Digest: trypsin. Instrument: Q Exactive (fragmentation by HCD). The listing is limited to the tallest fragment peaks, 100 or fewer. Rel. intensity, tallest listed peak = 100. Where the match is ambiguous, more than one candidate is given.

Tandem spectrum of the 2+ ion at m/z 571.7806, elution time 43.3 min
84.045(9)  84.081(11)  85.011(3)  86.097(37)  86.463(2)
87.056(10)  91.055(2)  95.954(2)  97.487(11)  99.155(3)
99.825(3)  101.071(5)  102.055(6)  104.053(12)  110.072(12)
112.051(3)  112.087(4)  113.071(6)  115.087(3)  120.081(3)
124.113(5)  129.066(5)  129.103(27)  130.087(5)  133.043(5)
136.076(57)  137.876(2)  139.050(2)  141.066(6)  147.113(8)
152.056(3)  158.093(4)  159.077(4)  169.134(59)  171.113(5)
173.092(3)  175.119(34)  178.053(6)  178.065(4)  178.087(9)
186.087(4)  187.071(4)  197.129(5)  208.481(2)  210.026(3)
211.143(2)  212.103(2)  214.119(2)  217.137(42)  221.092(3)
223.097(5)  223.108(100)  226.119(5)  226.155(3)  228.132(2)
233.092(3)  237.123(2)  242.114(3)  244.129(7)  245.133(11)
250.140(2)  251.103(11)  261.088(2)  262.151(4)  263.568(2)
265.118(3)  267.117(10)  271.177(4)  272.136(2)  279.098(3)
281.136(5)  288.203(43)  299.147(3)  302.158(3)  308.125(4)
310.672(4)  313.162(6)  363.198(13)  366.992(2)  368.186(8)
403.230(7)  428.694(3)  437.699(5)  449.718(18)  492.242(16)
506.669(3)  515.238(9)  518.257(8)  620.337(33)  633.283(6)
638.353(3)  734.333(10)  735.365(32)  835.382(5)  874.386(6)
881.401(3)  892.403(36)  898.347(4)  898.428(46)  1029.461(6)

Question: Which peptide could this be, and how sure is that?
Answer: LMYDKETSR
Confidence: 99%

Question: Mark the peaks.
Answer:
y1+ 175.119
y2+ 262.151
y3+ 363.198
y4+ 492.242
y5+ 620.337
y5++ 310.672
y6+ 735.365
y6++ 368.186
y7+ 898.428
y7++ 449.718
y8+ 1029.461
y8++ 515.238
b2+ 245.133
b7+ 881.401
y1-NH3+ 158.093
y5-NH3++ 302.158
a2+ 217.137
imm E-H2O 84.045
imm K-NH3 84.081
imm L/I 86.097
imm E 102.055
imm M 104.053
imm R-NH3 112.087
imm Y 136.076

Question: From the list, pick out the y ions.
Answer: y1, y2, y3, y4, y5, y6, y7 and y8.